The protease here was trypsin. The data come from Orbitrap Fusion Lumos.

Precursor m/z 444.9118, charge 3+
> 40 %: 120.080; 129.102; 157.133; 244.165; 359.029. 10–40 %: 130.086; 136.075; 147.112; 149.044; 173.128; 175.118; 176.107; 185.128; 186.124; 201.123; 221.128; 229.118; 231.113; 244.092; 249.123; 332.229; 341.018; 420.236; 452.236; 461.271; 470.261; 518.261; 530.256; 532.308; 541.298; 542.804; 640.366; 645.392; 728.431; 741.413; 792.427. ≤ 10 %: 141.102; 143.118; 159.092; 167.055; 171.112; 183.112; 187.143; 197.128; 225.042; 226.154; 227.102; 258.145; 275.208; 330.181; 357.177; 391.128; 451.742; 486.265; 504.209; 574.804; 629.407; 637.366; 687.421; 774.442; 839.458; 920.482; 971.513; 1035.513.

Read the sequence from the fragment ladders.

Precursor (3+) at m/z 444.9118: neutral mass 1331.714 Da.

The y ions, taken from the C-terminus, build up from water plus a proton (19.018):
y1 147.112: +128.094 = K
y2 275.208: +128.096 = K
y3 332.229: +57.021 = G
y4 461.271: +129.042 = E
y5 532.308: +71.037 = A
y6 645.392: +113.084 = L/I
y7 792.427: +147.035 = M(+15.99)
y8 920.482: +128.055 = Q
y9 1035.513: +115.031 = D
From the last y ion to the intact peptide (MH+): 297.21 = a stretch of undetermined residues

For the b series, read from the N-terminus and start from a proton (1.007):
b2 185.128: +184.121 = possibly A + L/I (order not shown)
b 541.298: +356.170 = a stretch of undetermined residues

Joining the ladders at b 185.128 and y 1035.513: 113.09 = L/I

Reading, N- to C-terminus: [184.121 Da]LDQM(+15.99)LAEGKK (unresolved stretches are given as masses). L = Leu or Ile.

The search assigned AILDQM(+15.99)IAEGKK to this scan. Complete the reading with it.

184.121 Da is AI, whose residues add up to 184.121.
Its calculated mass is 1331.712 Da, and the precursor gives 1331.714.

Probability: 99%
Peaks accounted for:
129.102: y1-H2O
130.086: y1-NH3
147.112: y1
157.133: a2
185.128: b2
258.145: y5-NH3^2+
275.208: y2
332.229: y3
357.177: int. LDQ
391.128: int. DQM(+15.99)
451.742: y8-H2O^2+
452.236: y8-NH3^2+
461.271: y4
470.261: int. ILDQ
486.265: y9-CH4SO^2+
504.209: int. LDQM(+15.99)
518.261: y9^2+
532.308: y5
541.298: b5
542.804: y10-CH4SO^2+
574.804: y10^2+
645.392: y6
728.431: y7-CH4SO
792.427: y7
920.482: y8
971.513: y9-CH4SO
1035.513: y9